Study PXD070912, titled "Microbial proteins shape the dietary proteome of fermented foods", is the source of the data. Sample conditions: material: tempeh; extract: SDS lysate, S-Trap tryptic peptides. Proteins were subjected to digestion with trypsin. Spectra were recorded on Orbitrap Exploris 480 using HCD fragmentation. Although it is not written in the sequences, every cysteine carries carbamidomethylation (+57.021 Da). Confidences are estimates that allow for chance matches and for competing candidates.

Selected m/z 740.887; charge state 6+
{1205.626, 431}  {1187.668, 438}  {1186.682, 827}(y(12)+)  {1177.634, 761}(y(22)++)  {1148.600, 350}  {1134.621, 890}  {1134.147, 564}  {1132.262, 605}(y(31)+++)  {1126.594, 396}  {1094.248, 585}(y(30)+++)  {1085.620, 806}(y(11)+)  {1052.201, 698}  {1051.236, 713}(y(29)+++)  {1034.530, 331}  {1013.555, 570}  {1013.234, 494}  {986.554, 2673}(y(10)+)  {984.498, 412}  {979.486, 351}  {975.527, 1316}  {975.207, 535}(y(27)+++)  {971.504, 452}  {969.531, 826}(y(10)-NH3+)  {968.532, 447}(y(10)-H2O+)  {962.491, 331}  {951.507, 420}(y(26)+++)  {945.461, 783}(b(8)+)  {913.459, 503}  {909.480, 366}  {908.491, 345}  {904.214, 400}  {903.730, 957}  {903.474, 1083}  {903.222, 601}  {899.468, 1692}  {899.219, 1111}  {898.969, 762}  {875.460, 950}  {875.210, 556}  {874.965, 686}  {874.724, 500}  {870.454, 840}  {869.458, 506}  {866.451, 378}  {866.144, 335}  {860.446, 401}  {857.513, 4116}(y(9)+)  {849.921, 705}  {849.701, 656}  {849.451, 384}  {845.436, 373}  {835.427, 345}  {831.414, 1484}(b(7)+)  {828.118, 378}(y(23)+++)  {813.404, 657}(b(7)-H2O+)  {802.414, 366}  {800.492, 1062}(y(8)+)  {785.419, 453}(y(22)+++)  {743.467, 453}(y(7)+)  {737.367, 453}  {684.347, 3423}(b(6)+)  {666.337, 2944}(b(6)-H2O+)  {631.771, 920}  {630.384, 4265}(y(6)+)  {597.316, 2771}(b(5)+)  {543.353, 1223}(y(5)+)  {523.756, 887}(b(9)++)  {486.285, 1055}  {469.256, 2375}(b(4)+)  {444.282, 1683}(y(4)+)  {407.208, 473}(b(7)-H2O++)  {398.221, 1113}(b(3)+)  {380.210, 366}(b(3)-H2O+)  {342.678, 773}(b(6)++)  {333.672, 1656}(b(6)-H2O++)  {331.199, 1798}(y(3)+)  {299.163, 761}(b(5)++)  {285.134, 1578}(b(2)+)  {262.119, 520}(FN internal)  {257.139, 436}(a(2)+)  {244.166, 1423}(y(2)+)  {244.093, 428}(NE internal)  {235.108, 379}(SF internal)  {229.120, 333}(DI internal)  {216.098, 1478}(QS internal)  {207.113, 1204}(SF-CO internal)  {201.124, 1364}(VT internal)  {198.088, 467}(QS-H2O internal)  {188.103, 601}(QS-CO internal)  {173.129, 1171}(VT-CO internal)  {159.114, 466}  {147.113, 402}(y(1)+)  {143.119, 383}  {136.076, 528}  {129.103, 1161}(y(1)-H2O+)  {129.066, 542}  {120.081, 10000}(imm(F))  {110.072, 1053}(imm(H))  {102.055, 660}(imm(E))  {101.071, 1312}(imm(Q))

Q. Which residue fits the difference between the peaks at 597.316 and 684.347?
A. Peak-to-peak difference 87.031; matches serine (S), residue mass 87.032.

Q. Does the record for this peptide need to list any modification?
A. Nope.

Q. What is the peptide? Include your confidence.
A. HFLAQSFNTNEDIAEKLQSPDDERKQIVTVEGGLSVISPK
Est. probability: 99%
Close rivals: -

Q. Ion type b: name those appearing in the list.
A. b2, b3, b4, b5, b6, b7, b8 and b9.